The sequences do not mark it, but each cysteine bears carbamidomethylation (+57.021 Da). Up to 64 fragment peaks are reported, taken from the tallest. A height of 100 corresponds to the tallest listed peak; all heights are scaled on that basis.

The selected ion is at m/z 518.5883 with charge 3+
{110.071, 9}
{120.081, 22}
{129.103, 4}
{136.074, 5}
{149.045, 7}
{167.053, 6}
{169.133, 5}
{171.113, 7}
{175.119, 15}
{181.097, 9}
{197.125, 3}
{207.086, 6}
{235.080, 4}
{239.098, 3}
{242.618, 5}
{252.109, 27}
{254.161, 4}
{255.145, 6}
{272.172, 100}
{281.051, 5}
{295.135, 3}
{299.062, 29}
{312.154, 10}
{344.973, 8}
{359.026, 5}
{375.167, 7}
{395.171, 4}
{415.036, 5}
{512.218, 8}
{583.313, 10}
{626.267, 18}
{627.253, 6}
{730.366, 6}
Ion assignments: 175.119 (y1 +R), 272.172 (y2 +P), 583.313 (y5 +PVD), 252.109 (b2 +HN), 512.218 (b4 +PY), 626.267 (b5 +N), 254.161 (y2-18), 255.145 (y2-17), 235.080 (b2-17), 312.154 (int PVD), 375.167 (int NPY), 110.071 (immonium H), 120.081 (immonium F), 136.074 (immonium Y)
Peptide: HNPYNPTFPVDPR, confident
Modified residues: none
Calculated monoisotopic mass: 1552.7423 Da
Precursor mass error: +0.5 ppm
Cleavages seen: 6 of 12
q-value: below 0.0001
From protein: L-lactate oxidase (lctO, A0A0H2ZRA5)
Location: 361-373
Order not shown by the fragments: H1-N2, P3-Y4, P6-F8, P9-D11

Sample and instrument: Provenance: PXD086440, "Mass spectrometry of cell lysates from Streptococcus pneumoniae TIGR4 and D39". The study's record names Streptococcus pneumoniae TIGR4 and Streptococcus pneumoniae D39. Recorded for this sample: strain: TIGR4; genotype: wild type; material: cell lysate; extract: size-exclusion fractions 4-5, >10 kDa, SDS-PAGE band. Digestion was done with trypsin. The instrument used was Q Exactive HF.